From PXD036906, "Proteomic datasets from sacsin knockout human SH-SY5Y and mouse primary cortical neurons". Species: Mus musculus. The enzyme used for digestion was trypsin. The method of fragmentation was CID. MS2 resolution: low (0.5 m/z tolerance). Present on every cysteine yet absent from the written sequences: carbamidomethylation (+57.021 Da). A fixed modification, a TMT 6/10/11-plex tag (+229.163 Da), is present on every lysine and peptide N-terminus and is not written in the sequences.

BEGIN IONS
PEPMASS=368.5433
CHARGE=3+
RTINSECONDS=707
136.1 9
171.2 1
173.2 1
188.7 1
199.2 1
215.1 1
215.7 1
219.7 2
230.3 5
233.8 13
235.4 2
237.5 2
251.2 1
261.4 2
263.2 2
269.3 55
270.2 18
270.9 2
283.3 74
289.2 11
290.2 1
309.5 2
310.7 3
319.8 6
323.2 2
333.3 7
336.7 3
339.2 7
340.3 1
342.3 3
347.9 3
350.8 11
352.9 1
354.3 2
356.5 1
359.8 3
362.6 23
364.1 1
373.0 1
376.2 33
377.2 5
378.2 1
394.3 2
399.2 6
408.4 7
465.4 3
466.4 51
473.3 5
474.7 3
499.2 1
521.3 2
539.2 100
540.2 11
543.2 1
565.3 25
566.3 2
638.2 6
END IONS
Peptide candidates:
* HVVYSGGR, 0.99
Modified residues: only the fixed ones | Mass error: -0.5 ppm | Bonds covered: 5 of 7 | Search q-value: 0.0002 | Protein match: Mitochondrial uncoupling protein 4 (Slc25a27, Q9D6D0) | Taxon: Mus musculus | Precursor neutral mass: 1102.608 Da | Order not shown by the fragments: H1-V2
Identified fragments: 136.1 immonium Y | 233.8 b2++ | 283.3 b3++ | 289.2 y3 | 319.8 y6++ | 339.2 a1 | 362.6 parent-H2O+++ | 376.2 y4 | 377.2 y4 isotope | 408.4 b5++ | 465.4 b7++ | 466.4 b2 | 539.2 y5 | 540.2 y5 isotope | 565.3 b3 | 566.3 b3 isotope | 638.2 y6